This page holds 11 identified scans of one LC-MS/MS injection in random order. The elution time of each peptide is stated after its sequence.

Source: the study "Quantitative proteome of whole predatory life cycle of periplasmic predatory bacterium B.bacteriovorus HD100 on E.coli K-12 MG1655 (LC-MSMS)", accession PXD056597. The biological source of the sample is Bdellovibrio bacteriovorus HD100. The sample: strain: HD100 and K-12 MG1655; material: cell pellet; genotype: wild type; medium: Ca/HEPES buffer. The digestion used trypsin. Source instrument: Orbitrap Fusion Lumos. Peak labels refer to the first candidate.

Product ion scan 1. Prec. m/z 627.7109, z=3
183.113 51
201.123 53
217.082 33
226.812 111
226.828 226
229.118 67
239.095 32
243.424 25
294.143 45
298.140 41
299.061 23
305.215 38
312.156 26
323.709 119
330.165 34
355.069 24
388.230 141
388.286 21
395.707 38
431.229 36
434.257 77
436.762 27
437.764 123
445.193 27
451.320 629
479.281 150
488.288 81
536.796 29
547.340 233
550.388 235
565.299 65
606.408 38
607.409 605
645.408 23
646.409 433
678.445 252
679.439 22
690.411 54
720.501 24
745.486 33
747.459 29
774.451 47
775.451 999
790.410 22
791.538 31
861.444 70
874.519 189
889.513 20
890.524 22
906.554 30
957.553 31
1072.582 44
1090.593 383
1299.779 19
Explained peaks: 451.320 y1 | 550.388 y2 | 607.409 y3 | 678.445 y4 | 906.554 y6 | 434.257 b1 | 547.340 b2 | 646.409 b3 | 775.451 b4 | 874.519 b5 | 1090.593 b7 | 957.553 b6-H2O | 1072.582 b7-H2O | 747.459 a4 | 183.113 VT-H2O internal | 201.123 VT internal | 217.082 TD internal | 229.118 VE internal | 312.156 EVT-H2O internal | 330.165 EVT internal | 445.193 EVTD internal | 305.215 cleaved tag
Putative IDs:
1. [TMTpro]-EIVEVTDLAGVK[TMTpro] | high, 99%
Eluted at 80.3 min

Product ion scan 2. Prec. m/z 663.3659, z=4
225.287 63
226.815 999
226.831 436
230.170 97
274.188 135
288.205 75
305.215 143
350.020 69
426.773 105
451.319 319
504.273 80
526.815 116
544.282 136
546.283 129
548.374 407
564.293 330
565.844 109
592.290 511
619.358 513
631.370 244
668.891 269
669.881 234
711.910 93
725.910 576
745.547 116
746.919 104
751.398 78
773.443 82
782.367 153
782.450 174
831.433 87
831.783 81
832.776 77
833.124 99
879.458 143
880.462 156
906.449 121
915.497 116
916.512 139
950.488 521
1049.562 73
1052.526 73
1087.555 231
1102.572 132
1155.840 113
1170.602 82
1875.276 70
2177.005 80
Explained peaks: 274.188 y2 | 879.458 y7 | 950.488 y8 | 1087.555 y9 | 544.282 y9++ | 426.773 b2++ | 526.815 b4++ | 619.358 b6++ | 668.891 b7++ | 725.910 b8++ | 782.450 b9++ | 773.443 b9-H2O++ | 305.215 cleaved tag | 880.462 y7 isotope
Putative IDs:
1. [TMTpro]-K[TMTpro]DEAANVNLHAEESLFVR | high, 99%
Eluted at 66.2 min

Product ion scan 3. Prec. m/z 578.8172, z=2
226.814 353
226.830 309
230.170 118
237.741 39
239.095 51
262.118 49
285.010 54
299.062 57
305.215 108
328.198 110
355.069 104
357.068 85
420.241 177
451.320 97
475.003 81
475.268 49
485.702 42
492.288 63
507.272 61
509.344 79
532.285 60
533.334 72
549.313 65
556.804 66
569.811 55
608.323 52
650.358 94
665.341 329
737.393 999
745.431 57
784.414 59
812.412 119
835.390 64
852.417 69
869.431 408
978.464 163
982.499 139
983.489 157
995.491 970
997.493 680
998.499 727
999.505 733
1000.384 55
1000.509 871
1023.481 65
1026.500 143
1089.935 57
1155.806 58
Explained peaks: 492.288 y4 | 549.313 y5 | 650.358 y6 | 737.393 y7 | 420.241 b1 | 507.272 b2 | 608.323 b3 | 665.341 b4 | 812.412 b5 | 869.431 b6 | 328.198 y3-NH3 | 475.268 y4-NH3 | 532.285 y5-NH3 | 784.414 a5 | 569.811 precursor-H2O++ | 262.118 GFG internal | 305.215 cleaved tag
Putative IDs:
1. [TMTpro]-DSTGFGIR | high, 99%
Eluted at 50.4 min

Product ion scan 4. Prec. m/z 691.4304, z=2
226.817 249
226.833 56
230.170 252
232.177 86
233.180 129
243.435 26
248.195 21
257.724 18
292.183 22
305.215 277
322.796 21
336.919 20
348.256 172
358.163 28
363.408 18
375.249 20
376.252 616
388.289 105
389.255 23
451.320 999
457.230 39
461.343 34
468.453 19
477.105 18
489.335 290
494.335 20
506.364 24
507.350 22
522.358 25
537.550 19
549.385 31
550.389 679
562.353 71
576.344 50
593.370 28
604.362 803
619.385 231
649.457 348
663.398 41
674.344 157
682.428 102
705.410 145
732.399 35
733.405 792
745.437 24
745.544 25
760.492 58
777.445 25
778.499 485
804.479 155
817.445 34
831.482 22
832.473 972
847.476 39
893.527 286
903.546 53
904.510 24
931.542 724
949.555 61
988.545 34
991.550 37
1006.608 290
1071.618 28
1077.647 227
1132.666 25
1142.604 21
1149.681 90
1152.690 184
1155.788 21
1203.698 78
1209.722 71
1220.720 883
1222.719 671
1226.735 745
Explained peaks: 451.320 y1 | 550.389 y2 | 649.457 y3 | 778.499 y4 | 893.527 y5 | 1006.608 y6 | 376.252 b1 | 489.335 b2 | 604.362 b3 | 733.405 b4 | 832.473 b5 | 931.542 b6 | 760.492 y4-H2O | 348.256 a1 | 461.343 a2 | 705.410 a4 | 804.479 a5 | 903.546 a6 | 682.428 precursor-H2O++ | 358.163 LDE internal | 457.230 LDEV internal | 305.215 cleaved tag
Putative IDs:
1. [TMTpro]-ALDEVVK[TMTpro] | high, 99%
Eluted at 62.6 min

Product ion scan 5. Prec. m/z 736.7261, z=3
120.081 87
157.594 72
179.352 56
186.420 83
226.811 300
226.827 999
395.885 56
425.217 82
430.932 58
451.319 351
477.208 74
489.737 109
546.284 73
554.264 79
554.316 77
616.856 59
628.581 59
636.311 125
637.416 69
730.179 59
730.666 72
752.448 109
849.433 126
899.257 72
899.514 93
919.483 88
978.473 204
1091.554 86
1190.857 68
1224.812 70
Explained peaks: 451.319 y1 | 637.416 y3 | 752.448 y4 | 899.514 y5 | 636.311 b3 | 849.433 b5 | 978.473 b6 | 1091.554 b7 | 120.081 imm(F)
Putative IDs:
1. [TMTpro]-DSEVNELFAFDSVK[TMTpro] | high, 99%
Eluted at 85.3 min

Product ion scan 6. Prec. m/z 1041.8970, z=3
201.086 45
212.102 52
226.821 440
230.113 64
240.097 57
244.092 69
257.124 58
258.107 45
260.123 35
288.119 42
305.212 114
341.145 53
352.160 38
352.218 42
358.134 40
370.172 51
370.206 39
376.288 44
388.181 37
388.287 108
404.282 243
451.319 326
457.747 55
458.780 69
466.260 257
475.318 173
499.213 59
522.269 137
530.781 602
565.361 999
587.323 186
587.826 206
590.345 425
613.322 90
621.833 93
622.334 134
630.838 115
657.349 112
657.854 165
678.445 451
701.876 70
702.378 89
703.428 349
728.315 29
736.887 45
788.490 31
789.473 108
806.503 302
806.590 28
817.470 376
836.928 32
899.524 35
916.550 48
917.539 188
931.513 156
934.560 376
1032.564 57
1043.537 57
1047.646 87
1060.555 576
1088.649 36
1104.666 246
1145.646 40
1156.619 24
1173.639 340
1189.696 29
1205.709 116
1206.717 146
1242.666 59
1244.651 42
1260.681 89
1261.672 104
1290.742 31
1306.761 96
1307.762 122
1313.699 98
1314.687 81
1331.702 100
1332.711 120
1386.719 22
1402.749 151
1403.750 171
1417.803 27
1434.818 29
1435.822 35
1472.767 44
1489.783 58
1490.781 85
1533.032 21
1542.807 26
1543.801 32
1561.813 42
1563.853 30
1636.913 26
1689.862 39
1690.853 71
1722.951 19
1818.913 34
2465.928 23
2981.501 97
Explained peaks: 451.319 y1 | 565.361 y2 | 678.445 y3 | 806.503 y4 | 934.560 y5 | 1047.646 y6 | 1104.666 y7 | 1205.709 y8 | 1306.761 y9 | 1434.818 y10 | 1563.853 y11 | 1032.564 y17++ | 404.282 b1 | 475.318 b2 | 590.345 b3 | 703.428 b4 | 817.470 b5 | 931.513 b6 | 1060.555 b7 | 1173.639 b8 | 1260.681 b9 | 1331.702 b10 | 1402.749 b11 | 1489.783 b12 | 1689.862 b14 | 788.490 y4-H2O | 789.473 y4-NH3 | 917.539 y5-NH3 | 1417.803 y10-NH3 | 1043.537 b7-NH3 | 1156.619 b8-NH3 | 1242.666 b9-H2O | 1313.699 b10-H2O | 1314.687 b10-NH3 | 1542.807 b13-H2O | 376.288 a1 | 1145.646 a8 | 201.086 AE internal | 212.102 QT-H2O internal | 230.113 QT internal | 240.097 EQ-H2O internal | 244.092 NE internal | 257.124 QQ internal | 258.107 EQ internal | 260.123 TTG internal | 288.119 SAE internal | 358.134 NNE internal | 370.206 IQQ internal | 388.181 QTTG internal | 305.212 cleaved tag | 1206.717 y8 isotope | 1307.762 y9 isotope | 1332.711 b10 isotope | 1403.750 b11 isotope | 1435.822 y10 isotope | 1490.781 b12 isotope | 1543.801 b13-H2O isotope | 1690.853 b14 isotope
Putative IDs:
1. [TMTpro]-VADLNNEISAASAEQTTGIQQINK[TMTpro] | high, 99%
Eluted at 73.2 min

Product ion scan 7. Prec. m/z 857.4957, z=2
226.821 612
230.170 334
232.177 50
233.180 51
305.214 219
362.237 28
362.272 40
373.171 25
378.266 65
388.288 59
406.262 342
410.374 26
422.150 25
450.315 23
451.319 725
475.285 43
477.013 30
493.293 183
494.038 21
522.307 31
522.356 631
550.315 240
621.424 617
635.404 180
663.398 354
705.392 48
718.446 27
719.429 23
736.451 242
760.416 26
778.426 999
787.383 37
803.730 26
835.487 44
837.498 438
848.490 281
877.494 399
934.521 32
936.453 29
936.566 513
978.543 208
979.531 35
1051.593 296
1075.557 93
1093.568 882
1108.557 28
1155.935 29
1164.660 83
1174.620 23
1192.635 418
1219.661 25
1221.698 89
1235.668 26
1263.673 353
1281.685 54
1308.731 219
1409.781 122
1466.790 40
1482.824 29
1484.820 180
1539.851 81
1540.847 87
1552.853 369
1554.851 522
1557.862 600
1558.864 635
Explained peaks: 451.319 y1 | 522.356 y2 | 621.424 y3 | 736.451 y4 | 837.498 y5 | 936.566 y6 | 1051.593 y7 | 1221.698 y9 | 1308.731 y10 | 406.262 b1 | 493.293 b2 | 550.315 b3 | 663.398 b4 | 778.426 b5 | 877.494 b6 | 978.543 b7 | 1093.568 b8 | 1192.635 b9 | 1263.673 b10 | 718.446 y4-H2O | 719.429 y4-NH3 | 475.285 b2-H2O | 760.416 b5-H2O | 1075.557 b8-H2O | 1174.620 b9-H2O | 378.266 a1 | 635.404 a4 | 848.490 precursor-H2O++ | 373.171 SGID internal | 305.214 cleaved tag
Putative IDs:
1. [TMTpro]-TSGIDVTDVAK[TMTpro] | high, 99%
Eluted at 60.4 min

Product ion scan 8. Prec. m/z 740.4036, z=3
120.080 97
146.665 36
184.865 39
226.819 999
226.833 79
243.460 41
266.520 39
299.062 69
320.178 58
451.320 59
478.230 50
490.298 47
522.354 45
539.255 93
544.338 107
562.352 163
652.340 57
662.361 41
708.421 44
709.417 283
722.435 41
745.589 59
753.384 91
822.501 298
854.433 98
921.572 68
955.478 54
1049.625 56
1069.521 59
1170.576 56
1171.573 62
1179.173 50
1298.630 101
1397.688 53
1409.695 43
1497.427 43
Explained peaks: 539.255 y4 | 652.340 y5 | 753.384 y6 | 854.433 y7 | 955.478 y8 | 1069.521 y9 | 1170.576 y10 | 1298.630 y12 | 1397.688 y13 | 562.352 b3 | 709.417 b4 | 822.501 b5 | 921.572 b6 | 1049.625 b8 | 544.338 b3-H2O | 478.230 LNSY internal | 120.080 imm(F) | 1171.573 y10 isotope
Putative IDs:
1. [TMTpro]-GISFLVGATNTTTLNSYR | high, 99%
Eluted at 83.4 min

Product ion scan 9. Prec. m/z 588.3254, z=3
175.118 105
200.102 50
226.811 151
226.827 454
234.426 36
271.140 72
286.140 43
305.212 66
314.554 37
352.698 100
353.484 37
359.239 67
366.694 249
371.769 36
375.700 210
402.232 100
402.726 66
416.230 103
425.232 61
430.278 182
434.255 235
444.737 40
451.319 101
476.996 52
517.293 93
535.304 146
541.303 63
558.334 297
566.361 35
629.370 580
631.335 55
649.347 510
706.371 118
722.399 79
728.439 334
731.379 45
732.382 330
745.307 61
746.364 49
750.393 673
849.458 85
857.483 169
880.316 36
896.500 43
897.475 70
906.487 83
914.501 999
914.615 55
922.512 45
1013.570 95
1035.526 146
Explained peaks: 175.118 y1 | 359.239 y3 | 430.278 y4 | 558.334 y5 | 629.370 y6 | 728.439 y7 | 857.483 y8 | 914.501 y9 | 1013.570 y10 | 434.255 b1 | 535.304 b2 | 649.347 b3 | 750.393 b4 | 849.458 b5 | 906.487 b6 | 1035.526 b7 | 541.303 y5-NH3 | 896.500 y9-H2O | 897.475 y9-NH3 | 517.293 b2-H2O | 631.335 b3-H2O | 732.382 b4-H2O | 722.399 a4 | 200.102 AQ internal | 271.140 AQA internal | 286.140 VGE internal | 305.212 cleaved tag
Putative IDs:
1. [TMTpro]-ETNTVGEVAQALAR | high, 99%
Eluted at 70.2 min

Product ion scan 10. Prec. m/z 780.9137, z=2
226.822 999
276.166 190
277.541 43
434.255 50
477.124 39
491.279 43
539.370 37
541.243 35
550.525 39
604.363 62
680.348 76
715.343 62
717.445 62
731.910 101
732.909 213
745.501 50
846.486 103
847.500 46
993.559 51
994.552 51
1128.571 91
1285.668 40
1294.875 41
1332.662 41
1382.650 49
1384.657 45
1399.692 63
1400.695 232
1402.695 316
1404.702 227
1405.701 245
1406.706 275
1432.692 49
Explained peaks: 276.166 y2 | 715.343 y5 | 434.255 b1 | 491.279 b2 | 604.363 b3 | 717.445 b4 | 846.486 b5 | 993.559 b6 | 1285.668 b8
Putative IDs:
1. [TMTpro]-EGLLEFYETR | high, 99%
Eluted at 78.3 min

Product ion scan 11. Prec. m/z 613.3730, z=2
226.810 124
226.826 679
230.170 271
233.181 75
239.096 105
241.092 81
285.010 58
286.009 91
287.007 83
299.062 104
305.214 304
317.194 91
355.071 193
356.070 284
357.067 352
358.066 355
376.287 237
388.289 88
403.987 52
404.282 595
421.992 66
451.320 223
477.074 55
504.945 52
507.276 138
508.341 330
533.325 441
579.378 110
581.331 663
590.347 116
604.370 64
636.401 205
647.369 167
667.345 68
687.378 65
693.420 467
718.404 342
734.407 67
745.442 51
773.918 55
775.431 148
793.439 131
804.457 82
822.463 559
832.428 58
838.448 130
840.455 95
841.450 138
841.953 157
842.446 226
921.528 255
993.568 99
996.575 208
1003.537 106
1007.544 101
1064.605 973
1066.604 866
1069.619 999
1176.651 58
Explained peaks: 451.320 y1 | 508.341 y2 | 579.378 y3 | 636.401 y4 | 693.420 y5 | 822.463 y6 | 404.282 b1 | 533.325 b2 | 590.347 b3 | 647.369 b4 | 718.404 b5 | 775.431 b6 | 804.457 y6-H2O | 376.287 a1 | 604.370 precursor-H2O++ | 305.214 cleaved tag
Putative IDs:
1. [TMTpro]-VEGGAGK[TMTpro] | high, 99%
Eluted at 37.9 min